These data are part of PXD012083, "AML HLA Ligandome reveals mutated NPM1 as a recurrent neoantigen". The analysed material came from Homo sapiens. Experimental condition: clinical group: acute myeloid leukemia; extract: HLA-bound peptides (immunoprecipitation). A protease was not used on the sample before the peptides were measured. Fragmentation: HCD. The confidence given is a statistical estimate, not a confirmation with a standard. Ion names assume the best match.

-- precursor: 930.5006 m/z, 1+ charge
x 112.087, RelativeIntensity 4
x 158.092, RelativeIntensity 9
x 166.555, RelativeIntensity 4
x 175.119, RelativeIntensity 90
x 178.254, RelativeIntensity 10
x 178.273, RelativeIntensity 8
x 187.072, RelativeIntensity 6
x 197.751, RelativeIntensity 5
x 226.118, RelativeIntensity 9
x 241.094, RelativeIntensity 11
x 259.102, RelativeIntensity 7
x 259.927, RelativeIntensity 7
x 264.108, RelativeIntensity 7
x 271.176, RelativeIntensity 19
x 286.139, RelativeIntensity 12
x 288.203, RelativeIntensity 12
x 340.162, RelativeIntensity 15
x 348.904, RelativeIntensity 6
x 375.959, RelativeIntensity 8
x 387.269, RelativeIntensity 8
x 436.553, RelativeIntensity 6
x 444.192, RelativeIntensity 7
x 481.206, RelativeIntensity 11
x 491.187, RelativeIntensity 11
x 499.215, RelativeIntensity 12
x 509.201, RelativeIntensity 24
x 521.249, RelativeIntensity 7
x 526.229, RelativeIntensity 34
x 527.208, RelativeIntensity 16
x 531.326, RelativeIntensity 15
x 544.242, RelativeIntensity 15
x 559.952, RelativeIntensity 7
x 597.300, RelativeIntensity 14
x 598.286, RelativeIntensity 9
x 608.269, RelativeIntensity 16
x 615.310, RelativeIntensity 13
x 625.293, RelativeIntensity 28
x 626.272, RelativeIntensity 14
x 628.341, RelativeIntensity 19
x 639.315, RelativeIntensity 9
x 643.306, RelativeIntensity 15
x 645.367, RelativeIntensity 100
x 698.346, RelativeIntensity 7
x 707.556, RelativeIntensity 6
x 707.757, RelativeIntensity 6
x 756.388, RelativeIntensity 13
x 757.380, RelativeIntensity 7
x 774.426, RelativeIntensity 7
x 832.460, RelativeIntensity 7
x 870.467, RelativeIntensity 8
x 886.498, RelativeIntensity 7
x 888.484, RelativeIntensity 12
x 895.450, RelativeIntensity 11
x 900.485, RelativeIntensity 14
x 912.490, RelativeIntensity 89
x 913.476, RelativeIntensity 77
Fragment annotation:
175.119  y1
288.203  y2
387.269  y3
531.326  y5
645.367  y6
286.139  b3
544.242  b6
643.306  b7
756.388  b8
628.341  y6-NH3
757.380  y7-NH3
526.229  b6-H2O
527.208  b6-NH3
625.293  b7-H2O
626.272  b7-NH3
615.310  a7
912.490  p-H2O
913.476  p-NH3
187.072  int. GE
241.094  int. NGS-H2O
259.102  int. NGS
112.087  immonium R-NH3
Proposed peptide: VGENGSVLR
Posterior probability: 0.99
Formula: C38H67N13O14
Precursor mass error: +0.3 ppm
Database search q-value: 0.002
Protein match: Inner centromere protein (INCENP, Q9NQS7)
Organism: Homo sapiens
Neutral mass: 929.493 Da